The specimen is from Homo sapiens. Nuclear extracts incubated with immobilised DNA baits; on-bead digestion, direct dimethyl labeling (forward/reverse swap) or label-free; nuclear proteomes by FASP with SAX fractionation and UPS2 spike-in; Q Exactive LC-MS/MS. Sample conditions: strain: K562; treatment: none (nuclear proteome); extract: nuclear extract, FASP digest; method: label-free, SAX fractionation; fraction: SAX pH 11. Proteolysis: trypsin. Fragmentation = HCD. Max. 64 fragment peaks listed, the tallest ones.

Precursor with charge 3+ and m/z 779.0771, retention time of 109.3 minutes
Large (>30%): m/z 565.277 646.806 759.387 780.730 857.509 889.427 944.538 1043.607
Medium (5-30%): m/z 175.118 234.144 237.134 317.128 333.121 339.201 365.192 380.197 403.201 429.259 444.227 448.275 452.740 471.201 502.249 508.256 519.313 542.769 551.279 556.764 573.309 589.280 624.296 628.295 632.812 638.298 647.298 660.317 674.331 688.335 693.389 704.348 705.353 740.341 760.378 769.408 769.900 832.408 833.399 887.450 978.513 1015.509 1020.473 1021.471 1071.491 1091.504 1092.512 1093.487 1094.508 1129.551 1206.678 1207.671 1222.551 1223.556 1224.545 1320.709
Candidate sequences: {"VHQHSAVQQNYVSPLQATISK": "99%"}
PTMs: none
Formula: C102H163N31O32
Monoisotopic mass: 2334.2080 Da
Matched intensity: 50%
Organism: Homo sapiens
Precursor neutral mass: 2334.209 Da
Explained peaks:
234.144 y2
237.134 b2
339.201 int(PLQ)
365.192 b3
380.197 b7++
429.259 y8++
444.227 b8++
448.275 y4
502.249 b4
508.256 b9++
519.313 y5
556.764 b10-NH3++
565.277 b10++
589.280 b5
638.298 b11-NH3++
646.806 b11++
660.317 b6
759.387 b7
857.509 y8
887.450 b8
944.538 y9
1015.509 b9
1043.607 y10
1129.551 b10
1206.678 y11
1320.709 y12